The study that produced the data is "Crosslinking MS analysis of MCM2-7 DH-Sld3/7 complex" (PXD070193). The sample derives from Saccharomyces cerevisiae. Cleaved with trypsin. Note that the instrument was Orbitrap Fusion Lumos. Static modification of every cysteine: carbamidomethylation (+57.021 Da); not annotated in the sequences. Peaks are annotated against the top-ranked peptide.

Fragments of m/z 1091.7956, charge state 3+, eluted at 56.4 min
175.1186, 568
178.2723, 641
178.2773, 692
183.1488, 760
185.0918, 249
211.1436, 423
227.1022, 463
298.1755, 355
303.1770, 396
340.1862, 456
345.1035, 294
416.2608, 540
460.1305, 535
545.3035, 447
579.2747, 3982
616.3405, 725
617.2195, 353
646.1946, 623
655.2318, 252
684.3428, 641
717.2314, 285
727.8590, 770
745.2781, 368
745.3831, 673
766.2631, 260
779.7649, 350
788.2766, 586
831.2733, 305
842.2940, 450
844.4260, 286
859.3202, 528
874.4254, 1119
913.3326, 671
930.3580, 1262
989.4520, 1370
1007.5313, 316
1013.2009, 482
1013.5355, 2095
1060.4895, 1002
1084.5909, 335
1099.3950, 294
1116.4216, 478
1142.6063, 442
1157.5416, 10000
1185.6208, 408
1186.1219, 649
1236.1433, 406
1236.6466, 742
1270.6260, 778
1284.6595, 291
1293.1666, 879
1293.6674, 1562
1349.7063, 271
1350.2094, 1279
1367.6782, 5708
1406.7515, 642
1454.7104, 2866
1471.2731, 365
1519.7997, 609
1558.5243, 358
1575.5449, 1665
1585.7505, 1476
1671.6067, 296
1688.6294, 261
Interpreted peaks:
175.1186	y1 +R
303.1770	y2 +Q
416.2608	y3 +L
545.3035	y4 +E
616.3405	y5 +A
745.3831	y6 +E
874.4254	y7 +E
989.4520	y8 +D
1060.4895	y9 +A
1157.5416	y10 +P
579.2747	y10++
1270.6260	y11 +L
1367.6782	y12 +P
684.3428	y12++
1454.7104	y13 +S
727.8590	y13++
1585.7505	y14 +M
617.2195	b5
745.2781	b6 +Q
859.3202	b7 +N
930.3580	b8 +A
1116.4216	b10 +GE
1575.5449	b14
1688.6294	b15 +I
842.2940	b7-NH3
913.3326	b8-NH3
1099.3950	b10-NH3
1558.5243	b14-NH3
1671.6067	b15-NH3
183.1488	PL-CO internal
185.0918	SP internal
211.1436	PL internal
298.1755	SPL internal
345.1035	DDN internal
460.1305	DDND internal
Match: FQD[Dehydrated]DEQNAGEDDNDIMSPLPADEEAELQR
Match confidence: 35%
Other contenders: FQDD[Dehydrated]EQNAGEDDNDIMSPLPADEEAELQR (35%); FQDDE[Dehydrated]QNAGEDDNDIMSPLPADEEAELQR (20%)
Localization is not certain.
Protein match: DNA replication licensing factor MCM3 (MCM3, P24279); Species: Saccharomyces cerevisiae; Neutral mass: 3272.365 Da